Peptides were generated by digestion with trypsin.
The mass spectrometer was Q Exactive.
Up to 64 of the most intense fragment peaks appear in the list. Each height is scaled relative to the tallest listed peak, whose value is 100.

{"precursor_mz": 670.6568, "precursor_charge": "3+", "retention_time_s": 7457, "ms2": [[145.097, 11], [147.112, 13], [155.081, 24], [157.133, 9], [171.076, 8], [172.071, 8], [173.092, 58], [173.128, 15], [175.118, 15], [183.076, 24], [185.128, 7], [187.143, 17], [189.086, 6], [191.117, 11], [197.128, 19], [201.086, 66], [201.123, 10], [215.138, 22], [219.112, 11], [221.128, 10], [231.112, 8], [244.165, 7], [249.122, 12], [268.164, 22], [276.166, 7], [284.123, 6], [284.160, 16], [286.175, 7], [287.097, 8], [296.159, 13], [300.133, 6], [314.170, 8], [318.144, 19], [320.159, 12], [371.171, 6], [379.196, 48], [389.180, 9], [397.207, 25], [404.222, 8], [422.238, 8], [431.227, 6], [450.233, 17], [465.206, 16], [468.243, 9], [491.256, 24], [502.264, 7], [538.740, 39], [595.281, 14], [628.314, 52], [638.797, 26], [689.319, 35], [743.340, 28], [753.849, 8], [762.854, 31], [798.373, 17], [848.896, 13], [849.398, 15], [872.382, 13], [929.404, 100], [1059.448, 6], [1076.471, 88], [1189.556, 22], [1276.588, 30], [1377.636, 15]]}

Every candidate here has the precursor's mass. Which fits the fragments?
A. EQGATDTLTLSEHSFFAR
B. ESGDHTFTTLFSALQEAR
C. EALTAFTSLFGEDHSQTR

Candidate C. Matched b and y ions per candidate: 2 for A, 1 for B and 22 for C.

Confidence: 0.99
Annotated peaks: 175.118 -> y_1; 276.166 -> y_2; 404.222 -> y_3; 491.256 -> y_4; 628.314 -> y_5; 743.340 -> y_6; 872.382 -> y_7; 929.404 -> y_8; 465.206 -> y_8²⁺; 1076.471 -> y_9; 538.740 -> y_9²⁺; 1189.556 -> y_10; 595.281 -> y_10²⁺; 1276.588 -> y_11; 638.797 -> y_11²⁺; 1377.636 -> y_12; 689.319 -> y_12²⁺; 762.854 -> y_13²⁺; 798.373 -> y_14²⁺; 848.896 -> y_15²⁺; 201.086 -> b_2; 314.170 -> b_3; 1059.448 -> y_9-NH3; 753.849 -> y_13-H2O²⁺; 183.076 -> b_2-H2O; 296.159 -> b_3-H2O; 397.207 -> b_4-H2O; 468.243 -> b_5-H2O; 173.092 -> a_2; 286.175 -> a_3; 157.133 -> int(AL-CO); 171.076 -> int(TS-H2O); 173.128 -> int(SL-CO); 185.128 -> int(AL); 187.143 -> int(LT-CO); 189.086 -> int(TS); 191.117 -> int(AF-CO); 197.128 -> int(LT-H2O); 201.123 -> int(SL); 215.138 -> int(LT); 219.112 -> int(AF); 221.128 -> int(FT-CO); 231.112 -> int(FT-H2O); 249.122 -> int(FT); 320.159 -> int(TAF); 849.398 -> y_15²⁺ 13C